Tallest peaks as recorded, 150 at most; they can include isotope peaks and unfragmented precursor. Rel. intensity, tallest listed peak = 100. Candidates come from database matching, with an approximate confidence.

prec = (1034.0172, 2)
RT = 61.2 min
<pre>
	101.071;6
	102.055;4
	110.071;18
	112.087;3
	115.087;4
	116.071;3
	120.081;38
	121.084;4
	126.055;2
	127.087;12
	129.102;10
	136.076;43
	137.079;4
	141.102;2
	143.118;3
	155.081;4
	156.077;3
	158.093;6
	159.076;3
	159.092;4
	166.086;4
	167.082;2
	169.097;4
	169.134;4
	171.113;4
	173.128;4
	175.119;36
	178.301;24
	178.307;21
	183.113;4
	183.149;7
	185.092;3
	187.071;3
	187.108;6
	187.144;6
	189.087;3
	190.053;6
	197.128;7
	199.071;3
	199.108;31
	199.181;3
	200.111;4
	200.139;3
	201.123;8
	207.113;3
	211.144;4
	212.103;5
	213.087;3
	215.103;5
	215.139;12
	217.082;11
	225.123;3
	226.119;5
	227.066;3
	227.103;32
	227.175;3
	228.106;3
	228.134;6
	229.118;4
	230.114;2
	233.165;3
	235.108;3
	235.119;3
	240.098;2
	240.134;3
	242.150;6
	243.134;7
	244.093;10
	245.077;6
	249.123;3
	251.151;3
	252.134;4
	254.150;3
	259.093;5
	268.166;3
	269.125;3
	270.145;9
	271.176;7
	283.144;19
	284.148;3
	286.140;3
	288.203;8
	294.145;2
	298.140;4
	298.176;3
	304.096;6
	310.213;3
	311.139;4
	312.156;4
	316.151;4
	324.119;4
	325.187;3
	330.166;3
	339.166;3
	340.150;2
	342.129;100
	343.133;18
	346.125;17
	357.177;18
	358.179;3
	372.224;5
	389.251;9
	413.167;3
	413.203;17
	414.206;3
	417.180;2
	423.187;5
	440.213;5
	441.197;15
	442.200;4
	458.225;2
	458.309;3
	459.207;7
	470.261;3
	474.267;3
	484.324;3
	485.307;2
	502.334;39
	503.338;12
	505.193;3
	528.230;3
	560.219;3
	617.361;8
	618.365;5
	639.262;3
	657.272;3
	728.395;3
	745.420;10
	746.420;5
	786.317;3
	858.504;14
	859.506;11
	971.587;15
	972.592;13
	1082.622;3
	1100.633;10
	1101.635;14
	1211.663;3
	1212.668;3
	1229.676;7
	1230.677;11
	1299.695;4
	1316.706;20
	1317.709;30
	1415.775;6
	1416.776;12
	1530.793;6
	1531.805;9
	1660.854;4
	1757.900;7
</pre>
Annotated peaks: [(175.119, "y1 +R"), (288.203, "y2 +L"), (389.251, "y3 +T"), (502.334, "y4 +I"), (617.361, "y5 +D"), (745.420, "y6 +Q"), (858.504, "y7 +I"), (971.587, "y8 +I"), (1100.633, "y9 +E"), (1229.676, "y10 +E"), (1316.706, "y11 +S"), (1415.775, "y12 +V"), (1530.793, "y13 +D"), (311.139, "b2 +FY"), (158.093, "y1-NH3"), (271.176, "y2-NH3"), (372.224, "y3-NH3"), (484.324, "y4-H2O"), (485.307, "y4-NH3"), (728.395, "y6-NH3"), (1082.622, "y9-H2O"), (1211.663, "y10-H2O"), (283.144, "a2"), (298.140, "int(VSE-H2O)"), (312.156, "int(DIT-H2O)"), (316.151, "int(VSE)"), (324.119, "int(PED-H2O)"), (330.166, "int(DIT)"), (342.129, "int(PED)"), (346.125, "int(SEE)"), (357.177, "int(IQD)"), (441.197, "int(PEDV)"), (458.225, "int(QDIT)"), (459.207, "int(SEEI)"), (470.261, "int(IIQD)"), (505.193, "int(YPED)"), (528.230, "int(PEDVS)"), (657.272, "int(PEDVSE)"), (101.071, "immonium Q"), (102.055, "immonium E"), (112.087, "immonium R-NH3"), (120.081, "immonium F"), (136.076, "immonium Y"), (121.084, "immonium F isotope"), (137.079, "immonium Y isotope"), (284.148, "a2 isotope"), (343.133, "int(PED) isotope"), (358.179, "int(IQD) isotope"), (442.200, "int(PEDV) isotope"), (503.338, "y4 isotope"), (618.365, "y5 isotope"), (746.420, "y6 isotope"), (859.506, "y7 isotope"), (972.592, "y8 isotope"), (1212.668, "y10-H2O isotope"), (1230.677, "y10 isotope"), (1317.709, "y11 isotope"), (1531.805, "y13 isotope")]
Likeliest peptide: FYPEDVSEEIIQDITLR - 99%
Formula: C93H143N21O32; Calculated mass: 2066.0208 Da; Mass error: -0.5 ppm; Share of listed intensity explained: 56%; Bond coverage: 14 of 16; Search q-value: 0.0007; From protein: Moesin/ezrin/radixin homolog 1 (O3P69_005045, A0AAW0U9Q2); Position in protein: 197-213; Precursor neutral mass: 2066.020 Da

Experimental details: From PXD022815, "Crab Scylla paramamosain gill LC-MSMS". The sample was prepared from Scylla paramamosain. Protease used: trypsin. Recorded with HCD fragmentation (instrument: Orbitrap Fusion Lumos).